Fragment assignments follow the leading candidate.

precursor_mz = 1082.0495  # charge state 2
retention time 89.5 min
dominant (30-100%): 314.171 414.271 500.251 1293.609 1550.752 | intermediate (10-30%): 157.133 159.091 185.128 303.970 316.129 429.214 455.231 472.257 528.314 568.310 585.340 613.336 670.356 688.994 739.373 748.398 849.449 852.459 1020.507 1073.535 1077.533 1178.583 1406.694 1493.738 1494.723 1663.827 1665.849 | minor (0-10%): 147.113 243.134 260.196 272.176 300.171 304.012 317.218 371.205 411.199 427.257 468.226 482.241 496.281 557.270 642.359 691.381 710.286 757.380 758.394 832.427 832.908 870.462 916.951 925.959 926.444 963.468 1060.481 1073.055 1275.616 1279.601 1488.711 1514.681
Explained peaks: {"y16+": 1550.752, "y13+": 1293.609, "y4+": 414.271, "b4+": 500.251, "b3+": 314.171, "y12+": 1178.583, "y11+": 1077.533, "b5+": 613.336, "b2+": 185.128, "y5+": 528.314, "y17+": 1663.827, "y14+": 1406.694, "y15+": 1493.738, "immonium W": 159.091, "a5+": 585.340, "a4+": 472.257, "internal LEW": 429.214, "precursor-NH3++": 1073.535, "b7-H2O+": 739.373, "y7+": 748.398, "internal EW": 316.129, "b8-H2O+": 852.459, "a2+": 157.133, "y8+": 849.449, "b6+": 670.356, "y10+": 1020.507, "b7+": 757.380, "y1+": 147.113, "y18-NH3++": 916.951, "b4-H2O+": 482.241, "y17++": 832.427, "internal WL": 300.171, "y6+": 691.381, "y3+": 317.218, "a6+": 642.359, "y2+": 260.196, "internal WL-CO": 272.176, "internal LE": 243.134, "b8+": 870.462}
Best candidate: ALEWLGSIDTGGNTGYNPGLK (confidence 0.90)
Elemental formula: C96H147N25O32
Calculated monoisotopic mass: 2162.0644 Da
Explained intensity: 81%
Bonds covered: 18 of 20
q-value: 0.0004
Measured neutral mass: 2162.084 Da
Stretches of unproven order: A1-L2, G12-N13

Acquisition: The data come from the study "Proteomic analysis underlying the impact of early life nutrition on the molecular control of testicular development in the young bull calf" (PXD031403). The specimen is from Bos taurus. Sample details: material: testes parenchyma. The peptides come from proteins digested with trypsin. Precursors were fragmented using HCD; instrument: Q Exactive.